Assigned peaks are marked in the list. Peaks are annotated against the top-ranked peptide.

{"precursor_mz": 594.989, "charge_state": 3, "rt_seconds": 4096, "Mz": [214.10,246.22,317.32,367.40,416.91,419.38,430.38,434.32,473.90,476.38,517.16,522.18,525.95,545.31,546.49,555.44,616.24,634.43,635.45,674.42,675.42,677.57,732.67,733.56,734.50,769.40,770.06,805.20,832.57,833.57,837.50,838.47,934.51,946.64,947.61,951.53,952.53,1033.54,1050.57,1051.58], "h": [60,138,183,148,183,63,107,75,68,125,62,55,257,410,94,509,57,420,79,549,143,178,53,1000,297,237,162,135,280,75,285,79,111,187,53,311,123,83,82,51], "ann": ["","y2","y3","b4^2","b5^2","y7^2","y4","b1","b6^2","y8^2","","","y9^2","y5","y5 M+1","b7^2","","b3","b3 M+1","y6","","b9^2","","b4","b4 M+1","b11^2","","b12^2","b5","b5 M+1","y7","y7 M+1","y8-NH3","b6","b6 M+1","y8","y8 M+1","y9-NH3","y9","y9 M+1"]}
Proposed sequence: [iTRAQ8plex]-ESLVVNYEDLAAR
ID confidence: near certain
Lower-ranked matches: none
Molecular formula: C71[13C]7H127N20[15N]O26
Backbone bonds with an ion: 11 of 12
Order not shown by the fragments: S2-L3

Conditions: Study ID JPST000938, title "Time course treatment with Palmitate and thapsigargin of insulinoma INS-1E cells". The sample was taken from Rattus rattus. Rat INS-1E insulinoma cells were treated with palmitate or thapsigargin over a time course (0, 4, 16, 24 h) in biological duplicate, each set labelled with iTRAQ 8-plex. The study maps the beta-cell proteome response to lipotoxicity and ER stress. The sample: material: INS-1E insulinoma cells; strain: INS-1E. Enzymatic digestion was performed using trypsin. Mass spectrometer LTQ Orbitrap Velos, fragmentation CID. Fragment masses are of low resolution, good to about 0.5 m/z.